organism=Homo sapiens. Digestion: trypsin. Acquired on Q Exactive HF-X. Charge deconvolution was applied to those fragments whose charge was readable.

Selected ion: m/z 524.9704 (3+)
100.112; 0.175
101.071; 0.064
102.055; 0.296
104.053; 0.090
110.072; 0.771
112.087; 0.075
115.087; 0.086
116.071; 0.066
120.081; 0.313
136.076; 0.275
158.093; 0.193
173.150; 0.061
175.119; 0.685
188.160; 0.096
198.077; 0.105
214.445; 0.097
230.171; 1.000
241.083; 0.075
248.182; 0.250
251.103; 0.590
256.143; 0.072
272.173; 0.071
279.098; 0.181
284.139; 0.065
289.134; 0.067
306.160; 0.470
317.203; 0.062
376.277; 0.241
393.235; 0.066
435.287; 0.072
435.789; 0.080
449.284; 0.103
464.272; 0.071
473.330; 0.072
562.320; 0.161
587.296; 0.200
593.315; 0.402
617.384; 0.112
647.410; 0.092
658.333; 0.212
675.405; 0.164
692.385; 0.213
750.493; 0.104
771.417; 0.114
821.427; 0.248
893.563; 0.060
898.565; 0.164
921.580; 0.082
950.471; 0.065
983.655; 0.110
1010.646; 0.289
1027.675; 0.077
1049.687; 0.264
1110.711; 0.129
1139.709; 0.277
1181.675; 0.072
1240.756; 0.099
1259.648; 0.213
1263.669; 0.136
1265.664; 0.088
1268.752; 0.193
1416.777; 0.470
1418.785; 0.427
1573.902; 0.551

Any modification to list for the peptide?
Yes, the peptide has a TMT 6/10/11-plex tag on the N-terminus and a TMT 6/10/11-plex tag on K2.

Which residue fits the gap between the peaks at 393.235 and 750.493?
Observed difference: 357.258. Matching residue: lysine (K) with a TMT 6/10/11-plex tag. Residue mass: 357.258.

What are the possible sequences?
[+229.1629]-YK[+229.1629]FLQEMR (confidence 99%)

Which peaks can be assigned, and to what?
y_1 +R (175.12), y_2 +M (306.16), b_1 +[+229.1629]-Y (393.24), b_2 +K[+229.1629] (750.49), b_3++ +F (449.28), b_4 +L (1010.65), y_1-NH3 (158.09), y_2-NH3 (289.13), y_5-H2O (658.33), immonium Q (101.07), immonium E (102.06), immonium M (104.05), immonium R-NH3 (112.09), immonium F (120.08), immonium Y (136.08), tag ion (230.17)

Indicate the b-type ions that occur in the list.
b1, b2, b3 and b4.

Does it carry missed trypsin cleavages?
Yes; the enzyme missed 1, after K2.

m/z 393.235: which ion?
It is b_1 at m/z 393.235: the first residue (Y), charge 1+.

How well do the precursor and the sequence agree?
The deviation from the calculated m/z of 524.9706 is -0.4 ppm.